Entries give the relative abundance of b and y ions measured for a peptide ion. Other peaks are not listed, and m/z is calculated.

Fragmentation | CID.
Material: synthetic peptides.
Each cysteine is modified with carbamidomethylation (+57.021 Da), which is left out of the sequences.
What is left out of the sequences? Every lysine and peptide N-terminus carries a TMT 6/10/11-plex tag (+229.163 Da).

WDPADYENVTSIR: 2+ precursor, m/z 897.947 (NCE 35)
345.201,2 y6^2;
416.250,8 b1;
476.283,1 y4;
531.276,89 b2;
575.351,1 y5;
689.394,11 y6;
690.326,3 y12^2;
699.366,4 b4;
814.393,42 b5;
818.437,4 y7;
977.457,4 b6;
981.500,51 y8;
1096.527,3 y9;
1106.499,7 b7;
1167.564,2 y10;
1220.542,5 b8;
1264.617,100 y11;
1319.611,4 b9;
1379.644,8 y12;
1420.658,2 b10;
1620.774,2 b12

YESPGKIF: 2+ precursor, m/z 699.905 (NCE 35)
393.234,21 b1;
522.276,59 b2;
560.824,83 b6^2;
609.308,41 b3;
617.366,100 b7^2;
636.428,5 y3;
693.450,6 y4;
763.382,4 b5;
790.502,58 y5;
877.534,56 y6;
1006.577,26 y7

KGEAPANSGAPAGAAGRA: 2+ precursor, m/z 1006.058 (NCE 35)
303.178,3 y3;
374.215,2 y4;
500.252,1 y12^2;
502.273,6 y6;
573.310,2 y7;
584.297,2 y14^2;
587.428,48 b1;
619.815,1 y15^2;
635.861,17 b9^2;
644.450,23 b2;
670.363,45 y8;
671.380,33 b10^2;
684.337,2 y16^2;
741.400,7 y9;
755.425,11 b12^2;
773.492,100 b3;
783.936,13 b13^2;
798.422,20 y10;
819.454,26 b14^2;
844.529,78 b4;
854.973,20 b15^2;
883.484,8 b16^2;
885.454,27 y11;
941.582,16 b5;
961.534,73 b17^2;
1012.619,7 b6;
1070.534,5 y13;
1126.662,21 b7;
1167.587,100 y14;
1213.694,14 b8;
1238.624,83 y15;
1270.716,13 b9;
1341.753,65 b10;
1367.666,10 y16;
1424.688,61 y17;
1438.805,1 b11;
1509.843,7 b12;
1566.864,2 b13;
1708.938,4 b15;
1765.960,2 b16

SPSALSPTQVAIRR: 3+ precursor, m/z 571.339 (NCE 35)
175.119,16 y1;
222.656,1 y3^2;
258.174,3 y4^2;
307.708,4 y5^2;
317.202,24 b1;
331.220,3 y2;
371.738,7 y6^2;
414.255,4 b2;
444.304,8 y3;
470.788,28 y8^2;
501.287,13 b3;
514.304,22 y9^2;
515.341,17 y4;
606.365,7 y11^2;
614.410,11 y5;
649.881,5 y12^2;
685.408,45 b5;
698.407,100 y13^2;
742.468,29 y6;
769.449,58 b13^2;
772.440,74 b6;
843.516,3 y7;
940.569,6 y8;
970.541,3 b8;
1098.599,3 b9;
1197.668,2 b10;
1268.705,1 b11;
1381.789,1 b12